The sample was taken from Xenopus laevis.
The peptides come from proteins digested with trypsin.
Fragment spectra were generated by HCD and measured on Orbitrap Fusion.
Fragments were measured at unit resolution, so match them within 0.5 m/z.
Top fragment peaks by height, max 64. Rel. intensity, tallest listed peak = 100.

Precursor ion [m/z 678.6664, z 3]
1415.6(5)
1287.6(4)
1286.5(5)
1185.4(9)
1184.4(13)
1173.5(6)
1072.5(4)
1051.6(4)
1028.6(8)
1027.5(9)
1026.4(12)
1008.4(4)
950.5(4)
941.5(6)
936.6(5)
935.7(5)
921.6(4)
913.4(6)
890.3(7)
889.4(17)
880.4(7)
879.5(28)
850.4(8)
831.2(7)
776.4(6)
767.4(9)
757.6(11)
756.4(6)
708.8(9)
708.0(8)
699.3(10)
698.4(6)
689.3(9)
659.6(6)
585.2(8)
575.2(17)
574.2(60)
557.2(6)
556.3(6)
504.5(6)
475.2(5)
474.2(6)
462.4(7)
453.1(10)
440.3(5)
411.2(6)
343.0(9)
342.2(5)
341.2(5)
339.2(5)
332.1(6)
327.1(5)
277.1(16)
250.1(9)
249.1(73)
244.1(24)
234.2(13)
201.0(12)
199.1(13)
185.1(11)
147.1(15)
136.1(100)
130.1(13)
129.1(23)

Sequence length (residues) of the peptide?
Length: 17 residues.

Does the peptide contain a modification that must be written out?
Modifications to report: none.

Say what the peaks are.
y1 +K 147.1, y2 +S 234.2, y5 +PNE 574.2, y6 +D 689.3, y8 +SI 889.4, y9 +H 1026.4, y9 3+ 343.0, y10 +F 1173.5, y11 +L 1286.5, y12 +E 1415.6, y12 2+ 708.8, y13 2+ +V 757.6, y15 2+ +NE 879.5, b2 +YL 277.1, b8 1008.4, y1-H2O 129.1, y5-H2O 556.3, y12-H2O 2+ 699.3, a2 249.1, immonium Y 136.1, y5 M+1 575.2, y8 M+1 890.3, y9 M+1 1027.5, y11 M+1 1287.6

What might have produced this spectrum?
YLNEVELFHSIDPNESK
Certainty: high, 99%

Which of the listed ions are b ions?
b2 and b8.

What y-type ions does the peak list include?
y1, y2, y5, y6, y8, y9, y10, y11, y12, y13 and y15.

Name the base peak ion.
That's immonium Y at m/z 136.1, in other words the immonium ion of tyrosine.